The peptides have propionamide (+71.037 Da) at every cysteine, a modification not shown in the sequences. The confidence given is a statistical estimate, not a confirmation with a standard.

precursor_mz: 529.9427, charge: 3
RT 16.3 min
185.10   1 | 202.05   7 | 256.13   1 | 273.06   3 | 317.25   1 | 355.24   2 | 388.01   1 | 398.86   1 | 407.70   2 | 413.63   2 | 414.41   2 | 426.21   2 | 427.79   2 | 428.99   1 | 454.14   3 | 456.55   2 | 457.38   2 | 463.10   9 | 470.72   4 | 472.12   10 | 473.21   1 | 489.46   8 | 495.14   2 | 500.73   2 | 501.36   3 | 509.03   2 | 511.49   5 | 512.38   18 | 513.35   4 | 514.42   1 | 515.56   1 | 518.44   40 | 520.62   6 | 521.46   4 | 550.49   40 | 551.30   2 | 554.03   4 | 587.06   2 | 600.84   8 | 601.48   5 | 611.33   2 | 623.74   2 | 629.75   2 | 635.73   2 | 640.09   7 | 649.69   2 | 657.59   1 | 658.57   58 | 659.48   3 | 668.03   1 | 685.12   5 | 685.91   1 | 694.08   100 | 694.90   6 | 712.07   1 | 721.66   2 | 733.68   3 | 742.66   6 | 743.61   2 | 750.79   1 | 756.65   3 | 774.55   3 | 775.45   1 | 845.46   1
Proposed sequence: SNAN(+0.98)TCVNQKPIVK
Conf.: 0.95
PTMs: deamidation on N4; Molecular formula: C66H114N20O23S; Explained intensity: 54%; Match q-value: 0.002; Residues the ladder does not order: S1-N2, C6-K14
Marked peaks: 202.05 (b2) | 273.06 (b3) | 463.10 (y12³⁺ or y8²⁺) | 472.12 (b5-NH3) | 473.21 (b5-NH3 13C) | 550.49 (y9²⁺) | 600.84 (y10²⁺) | 658.57 (y11²⁺) | 694.08 (y12²⁺)

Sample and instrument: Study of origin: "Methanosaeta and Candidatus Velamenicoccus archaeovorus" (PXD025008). Sample details: run type: fraction series; organism: Methanosaeta and Candidatus Velamenicoccus archaeovorus (enrichment culture); material: cells; medium: methanogenic medium with limonene as carbon source; extract: 10 000 S pellet (10kS cells); fraction: gel slice 02. The peptides come from proteins digested with trypsin. Fragmentation was carried out by CID, with LTQ Orbitrap Velos as the instrument. The fragment scans are low resolution (about ±0.5 m/z).